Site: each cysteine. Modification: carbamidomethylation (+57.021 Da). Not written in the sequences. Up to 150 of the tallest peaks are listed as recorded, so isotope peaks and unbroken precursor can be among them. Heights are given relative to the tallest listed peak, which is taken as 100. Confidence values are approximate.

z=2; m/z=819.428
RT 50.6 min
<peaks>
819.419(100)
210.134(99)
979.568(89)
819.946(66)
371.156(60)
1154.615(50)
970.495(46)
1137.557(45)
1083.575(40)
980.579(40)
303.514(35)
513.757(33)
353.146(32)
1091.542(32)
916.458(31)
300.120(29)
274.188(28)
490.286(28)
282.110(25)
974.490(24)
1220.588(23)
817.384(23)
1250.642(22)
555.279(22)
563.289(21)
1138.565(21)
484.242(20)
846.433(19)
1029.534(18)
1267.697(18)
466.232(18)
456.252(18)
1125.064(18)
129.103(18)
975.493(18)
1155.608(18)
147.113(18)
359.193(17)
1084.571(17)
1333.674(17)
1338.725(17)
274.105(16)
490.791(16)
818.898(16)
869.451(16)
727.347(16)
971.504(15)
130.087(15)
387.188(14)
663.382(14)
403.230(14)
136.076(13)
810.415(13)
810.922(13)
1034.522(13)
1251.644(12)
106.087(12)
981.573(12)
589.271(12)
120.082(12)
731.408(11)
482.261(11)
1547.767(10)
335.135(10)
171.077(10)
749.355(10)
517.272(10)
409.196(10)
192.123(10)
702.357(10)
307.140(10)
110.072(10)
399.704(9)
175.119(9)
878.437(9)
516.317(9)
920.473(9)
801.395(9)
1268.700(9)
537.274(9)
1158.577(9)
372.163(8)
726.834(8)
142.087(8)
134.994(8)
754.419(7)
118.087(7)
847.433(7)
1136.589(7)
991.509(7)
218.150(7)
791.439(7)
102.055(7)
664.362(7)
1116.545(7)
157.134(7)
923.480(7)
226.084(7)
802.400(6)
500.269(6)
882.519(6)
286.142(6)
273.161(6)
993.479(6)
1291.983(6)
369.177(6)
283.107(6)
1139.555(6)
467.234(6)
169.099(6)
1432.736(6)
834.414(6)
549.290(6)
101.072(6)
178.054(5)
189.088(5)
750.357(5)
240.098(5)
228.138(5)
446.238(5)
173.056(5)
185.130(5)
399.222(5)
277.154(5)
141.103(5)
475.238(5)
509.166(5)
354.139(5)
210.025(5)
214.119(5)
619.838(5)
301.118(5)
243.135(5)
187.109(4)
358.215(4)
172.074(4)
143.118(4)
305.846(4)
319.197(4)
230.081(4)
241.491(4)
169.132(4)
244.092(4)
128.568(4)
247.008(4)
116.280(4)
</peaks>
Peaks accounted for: b_3+ = 371.156, y_11+ = 1154.615, y_9+ = 970.495, y_10+ = 1083.575, b_3-H2O+ = 353.146, b_2+ = 300.120, b_2-H2O+ = 282.110, b_5+ = 555.279, b_4+ = 484.242, y_12+ = 1267.697, b_4-H2O+ = 466.232, y_4+ = 456.252, y_1-H2O+ = 129.103, y_1+ = 147.113, y_10+ M+1 = 1084.571, y_13+ = 1338.725, y_8+ = 869.451, y_9+ M+1 = 971.504, y_1-NH3+ = 130.087, parent-H2O++ = 810.415, parent-H2O++ M+1 = 810.922, b_13-NH3++ = 702.357, H immonium = 110.072, y_12+ M+1 = 1268.700, b_5-H2O+ = 537.274, b_3+ M+1 = 372.163, y_7+ = 754.419, y_11-H2O+ = 1136.589, y_2+ = 218.150, E immonium = 102.055, b_4-H2O+ M+1 = 467.234, Q immonium = 101.072, y_3+ = 319.197
Hits:
- [+42.0106]-EQALALTDALNHTAK: moderate, 80%
Precursor neutral mass: 1636.841 Da

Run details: The material is from Cohnella sp. Sample conditions: strain: 56 VKM B-36720; genome: JAZDQE000000000; material: culture supernatant (secretome); extract: in-gel tryptic digest. The enzyme used for digestion was trypsin. Spectra were acquired by HCD fragmentation; the instrument was Q Exactive HF.